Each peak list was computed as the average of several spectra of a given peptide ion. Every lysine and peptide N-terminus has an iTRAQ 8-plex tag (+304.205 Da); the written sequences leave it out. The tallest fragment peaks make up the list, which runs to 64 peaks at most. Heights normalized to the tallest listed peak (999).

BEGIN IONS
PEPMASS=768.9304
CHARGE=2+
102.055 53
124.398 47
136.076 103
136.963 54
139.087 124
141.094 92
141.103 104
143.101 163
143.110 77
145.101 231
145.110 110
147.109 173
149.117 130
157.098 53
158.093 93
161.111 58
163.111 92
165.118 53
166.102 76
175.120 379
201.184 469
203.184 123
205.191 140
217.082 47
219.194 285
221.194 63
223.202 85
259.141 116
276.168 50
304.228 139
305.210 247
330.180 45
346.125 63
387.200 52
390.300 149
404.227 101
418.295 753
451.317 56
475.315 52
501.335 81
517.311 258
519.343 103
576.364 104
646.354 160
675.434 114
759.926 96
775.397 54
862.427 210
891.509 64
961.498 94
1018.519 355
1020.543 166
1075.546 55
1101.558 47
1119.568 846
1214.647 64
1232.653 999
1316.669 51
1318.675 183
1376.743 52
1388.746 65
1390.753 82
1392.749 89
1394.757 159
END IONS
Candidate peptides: {"LTGVSEELGATR": "very high, 99%"}
Modifications: only the fixed ones
Elemental formula: C58[13C]7H113N18[15N]O23
Monoisotopic mass: 1535.8462 Da
Intensity explained: 50%
Bonds covered: 10 of 11
Protein match: 1-deoxyxylulose-5-phosphate synthase YajO (yajO, P77735)
Organism: Escherichia coli
Residues whose order the peaks leave open: G9-A10
Fragment annotation: y1 = 175.120 | y2 = 276.168 | y4 = 404.227 | y5 = 517.311 | y6 = 646.354 | y7 = 775.397 | y8 = 862.427 | y9 = 961.498 | y10 = 1018.519 | y11 = 1119.568 | b1 = 418.295 | b2 = 519.343 | b3 = 576.364 | b4 = 675.434 | b6 = 891.509 | b7 = 1020.543 | y1-NH3 = 158.093 | y2-NH3 = 259.141 | y3-NH3 = 330.180 | y4-NH3 = 387.200 | y11-H2O = 1101.558 | b2-H2O = 501.335 | a1 = 390.300 | prec-H2O++ = 759.926 | int(GV) = 157.098 | int(SE) = 217.082 | int(SEE) = 346.125 | imm(E) = 102.055 | cleaved tag = 305.210

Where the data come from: Species sampled: Escherichia coli. The method of fragmentation was HCD.